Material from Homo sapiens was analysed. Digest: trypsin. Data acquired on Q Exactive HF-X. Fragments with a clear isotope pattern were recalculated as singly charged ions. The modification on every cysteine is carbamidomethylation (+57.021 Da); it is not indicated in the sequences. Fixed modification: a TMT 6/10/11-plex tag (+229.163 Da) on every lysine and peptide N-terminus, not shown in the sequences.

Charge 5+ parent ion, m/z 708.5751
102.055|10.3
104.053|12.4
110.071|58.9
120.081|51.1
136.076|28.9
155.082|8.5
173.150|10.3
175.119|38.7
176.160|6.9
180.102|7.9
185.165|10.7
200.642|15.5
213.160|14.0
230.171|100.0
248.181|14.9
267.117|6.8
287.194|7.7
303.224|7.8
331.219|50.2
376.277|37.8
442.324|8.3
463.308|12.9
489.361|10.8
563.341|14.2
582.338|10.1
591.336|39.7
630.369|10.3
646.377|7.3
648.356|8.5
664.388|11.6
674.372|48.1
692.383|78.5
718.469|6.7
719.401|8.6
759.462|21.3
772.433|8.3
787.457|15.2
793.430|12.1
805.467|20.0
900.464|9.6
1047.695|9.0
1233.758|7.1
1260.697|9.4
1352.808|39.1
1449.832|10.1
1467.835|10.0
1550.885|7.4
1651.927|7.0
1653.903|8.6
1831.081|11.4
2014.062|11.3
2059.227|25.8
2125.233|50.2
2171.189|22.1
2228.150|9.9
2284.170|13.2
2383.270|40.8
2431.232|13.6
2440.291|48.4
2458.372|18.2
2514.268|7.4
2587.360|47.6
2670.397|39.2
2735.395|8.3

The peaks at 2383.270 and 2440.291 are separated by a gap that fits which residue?
A residue mass of 57.021, that of glycine (G), matches the observed gap of 57.021.

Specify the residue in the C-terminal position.
It is arginine (R).

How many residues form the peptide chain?
The peptide is 23 residues long.

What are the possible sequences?
1. TPYTIM[Oxidation]FGPDKCGEDYKLHFIFR: very high

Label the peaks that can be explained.
Imm-E: 102.055
Imm-M: 104.053
Imm-H: 110.071
Imm-F: 120.081
Imm-Y: 136.076
int(GP): 155.082
y1: 175.119
intact tag: 230.171
a1: 303.224
b1: 331.219
a3: 563.341
y4: 582.338
b3: 591.336
a4: 664.388
b4-H2O: 674.372
b4: 692.383
y5: 719.401
b5-H2O: 787.457
b5: 805.467
y8: 1352.808
y9-H2O: 1449.832
y9: 1467.835
y11: 1653.903
y13: 2171.189
y15: 2383.270
y16: 2440.291
y17: 2587.360
y18-CH4SO: 2670.397

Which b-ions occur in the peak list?
b1, b3, b4 and b5.

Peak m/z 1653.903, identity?
The peak at m/z 1653.903 comes from y11, that is, the last 11 residues (GEDYKLHFIFR), charge 1+.

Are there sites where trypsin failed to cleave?
2, located after K11 and K17.

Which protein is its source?
Calnexin (CANX, P27824), residues 183 to 205.